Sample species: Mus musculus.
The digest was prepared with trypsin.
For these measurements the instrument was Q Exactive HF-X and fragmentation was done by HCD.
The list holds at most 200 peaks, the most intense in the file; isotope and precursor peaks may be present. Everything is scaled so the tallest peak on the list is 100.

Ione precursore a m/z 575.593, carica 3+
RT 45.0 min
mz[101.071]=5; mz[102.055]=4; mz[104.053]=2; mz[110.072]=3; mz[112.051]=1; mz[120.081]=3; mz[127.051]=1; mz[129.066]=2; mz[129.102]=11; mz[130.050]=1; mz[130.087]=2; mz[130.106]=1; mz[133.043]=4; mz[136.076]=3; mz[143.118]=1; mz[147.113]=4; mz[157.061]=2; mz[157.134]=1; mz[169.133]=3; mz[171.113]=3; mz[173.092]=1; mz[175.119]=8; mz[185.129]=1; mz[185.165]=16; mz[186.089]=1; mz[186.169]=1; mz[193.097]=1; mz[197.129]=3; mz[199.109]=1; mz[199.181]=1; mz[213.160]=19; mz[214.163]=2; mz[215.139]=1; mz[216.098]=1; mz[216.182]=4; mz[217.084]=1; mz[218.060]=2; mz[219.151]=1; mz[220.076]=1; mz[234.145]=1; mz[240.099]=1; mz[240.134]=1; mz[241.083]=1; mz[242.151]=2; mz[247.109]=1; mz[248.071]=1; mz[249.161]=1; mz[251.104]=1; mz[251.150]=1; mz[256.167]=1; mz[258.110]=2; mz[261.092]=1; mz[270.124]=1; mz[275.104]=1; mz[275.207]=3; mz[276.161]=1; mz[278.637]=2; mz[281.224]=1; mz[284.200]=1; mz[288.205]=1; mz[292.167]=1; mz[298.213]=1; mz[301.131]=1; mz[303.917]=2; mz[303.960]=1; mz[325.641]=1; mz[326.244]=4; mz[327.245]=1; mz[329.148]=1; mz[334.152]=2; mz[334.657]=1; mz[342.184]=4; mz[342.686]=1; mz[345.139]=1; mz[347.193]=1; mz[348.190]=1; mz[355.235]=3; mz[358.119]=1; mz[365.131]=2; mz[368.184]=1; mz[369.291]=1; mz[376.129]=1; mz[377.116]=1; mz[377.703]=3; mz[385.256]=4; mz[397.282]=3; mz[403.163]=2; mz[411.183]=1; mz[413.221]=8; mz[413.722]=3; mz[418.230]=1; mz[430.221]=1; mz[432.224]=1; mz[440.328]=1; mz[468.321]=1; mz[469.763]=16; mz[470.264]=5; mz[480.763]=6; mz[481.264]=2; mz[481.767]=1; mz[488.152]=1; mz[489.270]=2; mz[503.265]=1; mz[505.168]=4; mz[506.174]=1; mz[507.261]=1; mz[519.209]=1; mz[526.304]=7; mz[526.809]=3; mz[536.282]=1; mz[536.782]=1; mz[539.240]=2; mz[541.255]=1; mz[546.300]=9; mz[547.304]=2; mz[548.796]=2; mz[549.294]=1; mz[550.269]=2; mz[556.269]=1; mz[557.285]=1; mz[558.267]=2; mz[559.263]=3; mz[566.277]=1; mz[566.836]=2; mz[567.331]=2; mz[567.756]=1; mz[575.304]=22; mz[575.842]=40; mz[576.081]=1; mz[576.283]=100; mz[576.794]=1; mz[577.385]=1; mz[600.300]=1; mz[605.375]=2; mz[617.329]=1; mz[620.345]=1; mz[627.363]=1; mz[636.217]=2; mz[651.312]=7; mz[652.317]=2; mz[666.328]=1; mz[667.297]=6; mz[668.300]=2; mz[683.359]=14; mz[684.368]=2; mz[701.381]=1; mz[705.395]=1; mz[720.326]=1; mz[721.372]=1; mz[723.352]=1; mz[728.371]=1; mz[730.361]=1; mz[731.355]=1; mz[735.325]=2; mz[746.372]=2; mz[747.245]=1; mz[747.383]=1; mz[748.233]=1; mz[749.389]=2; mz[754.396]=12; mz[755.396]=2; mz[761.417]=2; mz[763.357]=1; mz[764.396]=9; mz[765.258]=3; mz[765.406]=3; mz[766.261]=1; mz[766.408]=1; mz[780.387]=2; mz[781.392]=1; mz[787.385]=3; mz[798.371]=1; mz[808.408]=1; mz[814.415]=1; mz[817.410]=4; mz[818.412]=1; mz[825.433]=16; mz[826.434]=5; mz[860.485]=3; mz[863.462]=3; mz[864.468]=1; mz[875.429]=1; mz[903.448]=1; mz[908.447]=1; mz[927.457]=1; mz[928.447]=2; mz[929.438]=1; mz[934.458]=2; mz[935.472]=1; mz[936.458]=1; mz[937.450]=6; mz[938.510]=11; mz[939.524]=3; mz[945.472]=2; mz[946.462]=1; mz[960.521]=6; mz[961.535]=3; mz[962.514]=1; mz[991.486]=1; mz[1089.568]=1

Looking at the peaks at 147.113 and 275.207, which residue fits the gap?
Subtraction gives 128.094, which matches the residue mass of lysine (K) (128.095).

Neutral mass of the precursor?
1723.757 Da, the result of (m/z minus 1.00728) times 3.

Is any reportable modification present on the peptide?
Yep: carbamidomethylation on C1 and carbamidomethylation on C11.

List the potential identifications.
C[Carbamidomethyl]SQEMEPVITC[Carbamidomethyl]DKK
Conf.: almost certain
Next best: none close

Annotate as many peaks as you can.
101.071 Imm-Q; 102.055 Imm-E; 104.053 Imm-M; 129.102 y1-H2O; 130.087 y1-NH3; 130.106 y1-H2O 13C; 133.043 a1; 147.113 y1; 220.076 a2; 248.071 b2; 275.207 y2; 358.119 b3-H2O; 376.129 b3; 480.763 y8 2+; 481.264 y8 2+ 13C; 481.767 y8 2+ 13C2; 488.152 b4-NH3; 505.168 b4; 506.174 b4 13C; 536.282 y9-H2O 2+; 536.782 y9-H2O 2+ 13C; 550.269 y4; 636.217 b5; 651.312 y5; 652.317 y5 13C; 666.328 y11-H2O 2+; 730.361 y12-H2O 2+; 747.245 b6-H2O; 748.233 b6-NH3; 764.396 y6; 765.258 b6; 765.406 y6 13C; 766.261 b6 13C; 766.408 y6 13C2; 863.462 y7; 864.468 y7 13C; 960.521 y8; 1089.568 y9
Looks chimeric with: VLIAAHGNSLR, charge 2, m/z 575.84; its peaks: 175.119 y1; 213.160 b2; 288.205 y2; 326.244 b3; 397.282 b4; 468.321 b5; 546.300 y5; 605.375 b6; 683.359 y6; 754.396 y7; 825.433 y8; 938.510 y9